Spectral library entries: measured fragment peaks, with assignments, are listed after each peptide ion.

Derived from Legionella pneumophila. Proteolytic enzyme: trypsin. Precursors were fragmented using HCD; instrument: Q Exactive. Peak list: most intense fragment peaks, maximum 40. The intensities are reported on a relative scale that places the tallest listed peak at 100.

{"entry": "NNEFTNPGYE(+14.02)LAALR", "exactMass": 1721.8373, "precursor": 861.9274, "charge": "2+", "MZ": [110.072, 111.505, 120.081, 136.076, 169.086, 175.119, 184.072, 185.165, 187.144, 212.067, 215.139, 216.098, 229.093, 233.165, 244.093, 261.160, 263.139, 288.203, 290.132, 302.364, 318.127, 341.109, 358.136, 359.240, 430.277, 488.178, 502.283, 505.204, 508.240, 543.361, 577.299, 596.304, 686.420, 849.483, 906.505, 1003.558, 1117.600, 1218.648, 1365.717, 1494.756], "RelativeIntensity": [3.9, 3.9, 15.1, 6.3, 3.9, 8.7, 5.7, 5.4, 4.3, 10.9, 6.0, 5.2, 37.4, 3.9, 4.6, 8.0, 4.1, 4.9, 10.0, 11.6, 14.9, 11.8, 35.5, 7.1, 8.1, 4.3, 4.7, 6.3, 4.5, 6.8, 8.4, 4.1, 12.5, 5.2, 8.3, 100.0, 24.0, 28.8, 20.1, 3.9], "annotation": ["", "", "F immonium", "Y immonium", "", "y1+", "", "", "", "b2-NH3+", "", "int TN", "b2+", "", "int NE", "", "", "y2+", "", "", "", "b3-NH3+", "b3+", "y3+", "y4+", "b4-NH3+", "y9++", "b4+", "", "y5+", "", "", "y6+", "y7+", "y8+", "y9+", "y10+", "y11+", "y12+", "y13+"]}
Est. probability: 90%